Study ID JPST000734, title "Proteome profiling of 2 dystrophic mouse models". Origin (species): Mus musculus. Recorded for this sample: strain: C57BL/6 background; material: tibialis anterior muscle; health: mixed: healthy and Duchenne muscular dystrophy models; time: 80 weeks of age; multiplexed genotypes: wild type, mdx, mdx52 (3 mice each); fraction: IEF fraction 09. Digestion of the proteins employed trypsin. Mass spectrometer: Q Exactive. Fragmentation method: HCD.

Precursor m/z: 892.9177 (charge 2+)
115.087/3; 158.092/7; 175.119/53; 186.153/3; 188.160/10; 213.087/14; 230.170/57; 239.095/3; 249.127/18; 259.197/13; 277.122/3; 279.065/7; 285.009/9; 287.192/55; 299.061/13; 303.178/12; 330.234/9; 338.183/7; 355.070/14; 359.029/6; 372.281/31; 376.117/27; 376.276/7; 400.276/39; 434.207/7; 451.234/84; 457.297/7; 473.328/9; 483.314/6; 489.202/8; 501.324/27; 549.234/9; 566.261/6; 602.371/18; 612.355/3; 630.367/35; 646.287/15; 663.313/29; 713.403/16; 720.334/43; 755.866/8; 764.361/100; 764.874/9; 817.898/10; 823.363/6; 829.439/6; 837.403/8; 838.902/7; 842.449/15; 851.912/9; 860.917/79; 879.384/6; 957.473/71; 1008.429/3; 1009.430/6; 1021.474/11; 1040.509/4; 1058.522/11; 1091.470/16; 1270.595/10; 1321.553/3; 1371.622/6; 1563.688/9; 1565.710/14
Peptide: (tmt)-GLTEM(ox)EDTPDM(diox)LR (prob. 85%)
Calculated monoisotopic mass: 1783.8171 Da
Precursor error: +2.1 ppm
Precursor neutral mass: 1783.821 Da
Residues the ladder does not order: M11-L12
Matched peaks: 158.092: y1-NH3, 175.119: y1, 213.087: internal-PD, 230.170: intact tag, 249.127: internal-M(diox)L-CO, 259.197: a1, 277.122: internal-M(diox)L, 279.065: internal-DM(diox), 287.192: b1, 372.281: a2, 376.117: internal-PDM(diox), 400.276: b2, 434.207: y3-NH3, 451.234: y3, 473.328: a3, 483.314: b3-H2O, 489.202: internal-PDM(diox)L, 501.324: b3, 549.234: y4-NH3, 566.261: y4, 602.371: a4, 612.355: b4-H2O, 630.367: b4, 646.287: y5-NH3, 663.313: y5, 713.403: b5-CH4SO, 764.361: y6, 842.449: b6-CH4SO, 860.917: prec-CH4SO^2, 879.384: y7, 957.473: b7-CH4SO, 1008.429: y8, 1021.474: b7, 1058.522: b8-CH4SO, 1091.470: y9-CH4SO, 1270.595: b10-CH4SO, 1321.553: y11-CH4SO